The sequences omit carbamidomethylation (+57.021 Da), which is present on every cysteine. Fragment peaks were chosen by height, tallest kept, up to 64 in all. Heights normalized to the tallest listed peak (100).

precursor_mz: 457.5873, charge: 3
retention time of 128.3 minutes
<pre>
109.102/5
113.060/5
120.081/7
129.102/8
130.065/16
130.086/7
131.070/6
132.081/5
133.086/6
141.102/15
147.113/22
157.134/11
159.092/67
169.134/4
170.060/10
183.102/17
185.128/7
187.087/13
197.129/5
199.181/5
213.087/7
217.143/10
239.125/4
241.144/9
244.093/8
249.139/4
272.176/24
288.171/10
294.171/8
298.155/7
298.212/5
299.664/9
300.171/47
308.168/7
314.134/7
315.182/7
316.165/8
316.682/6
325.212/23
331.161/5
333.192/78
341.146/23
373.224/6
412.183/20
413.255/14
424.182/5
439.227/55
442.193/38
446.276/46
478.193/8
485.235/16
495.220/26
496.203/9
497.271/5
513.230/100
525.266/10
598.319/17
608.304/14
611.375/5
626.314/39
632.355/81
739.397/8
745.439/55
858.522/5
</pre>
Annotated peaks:
mz,ion
147.113,y1
333.192,y2
446.276,y3
632.355,y4
316.682,y4 2+
745.439,y5
373.224,y5 2+
858.522,y6
314.134,b3
442.193,b4
513.230,b5
626.314,b6
739.397,b7
129.102,y1-H2O
130.086,y1-NH3
315.182,y2-H2O
316.165,y2-NH3
308.168,y4-NH3 2+
424.182,b4-H2O
495.220,b5-H2O
496.203,b5-NH3
608.304,b6-H2O
485.235,a5
598.319,a6
157.134,AI-CO internal
185.128,AI internal
213.087,PD internal
244.093,DQ internal
272.176,LW-CO internal
298.212,AIL internal
300.171,LW internal
341.146,PDQ internal
412.183,PDQA internal
413.255,ILW internal
525.266,PDQAI internal
159.092,imm(W)
Matches:
1. TPDQAILWLWK: almost certain
Calculated mass: 1369.7394 Da | Precursor error: +0.5 ppm | Taxon: Homo sapiens | Neutral mass: 1369.740 Da | Residues whose order the peaks leave open: T1-D3

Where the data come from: The origin of the sample is Homo sapiens. Experimental condition: strain: A549; material: cells; treatment: TNF-alpha; extract: diGly ubiquitin remnant enrichment, SCX fractionation; method: SILAC labelling; fraction: 2. Digested with trypsin. The spectra were recorded with HCD fragmentation.